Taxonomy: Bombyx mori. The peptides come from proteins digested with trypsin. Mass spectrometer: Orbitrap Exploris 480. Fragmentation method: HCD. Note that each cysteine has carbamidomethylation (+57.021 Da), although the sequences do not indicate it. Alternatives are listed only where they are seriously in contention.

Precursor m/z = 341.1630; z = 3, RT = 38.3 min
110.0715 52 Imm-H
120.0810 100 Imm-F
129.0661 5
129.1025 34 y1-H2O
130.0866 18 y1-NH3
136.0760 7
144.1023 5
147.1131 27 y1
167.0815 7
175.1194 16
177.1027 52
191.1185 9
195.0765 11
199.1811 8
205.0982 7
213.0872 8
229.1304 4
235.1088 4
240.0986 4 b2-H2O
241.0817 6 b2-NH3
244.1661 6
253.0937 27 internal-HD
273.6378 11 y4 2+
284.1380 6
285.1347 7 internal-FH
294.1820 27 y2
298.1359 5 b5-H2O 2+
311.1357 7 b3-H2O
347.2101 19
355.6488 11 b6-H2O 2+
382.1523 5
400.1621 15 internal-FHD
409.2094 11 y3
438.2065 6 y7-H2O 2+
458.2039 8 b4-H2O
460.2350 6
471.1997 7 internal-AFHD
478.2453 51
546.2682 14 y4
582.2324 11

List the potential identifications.
1. QEAFHDFK (confidence 99%)

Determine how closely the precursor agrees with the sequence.
Expected m/z 341.1628; deviation +0.7 ppm.

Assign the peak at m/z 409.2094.
That peak, m/z 409.2094, is y3: the last 3 residues (DFK), charge 1+.

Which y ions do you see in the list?
y1, y2, y3 and y4.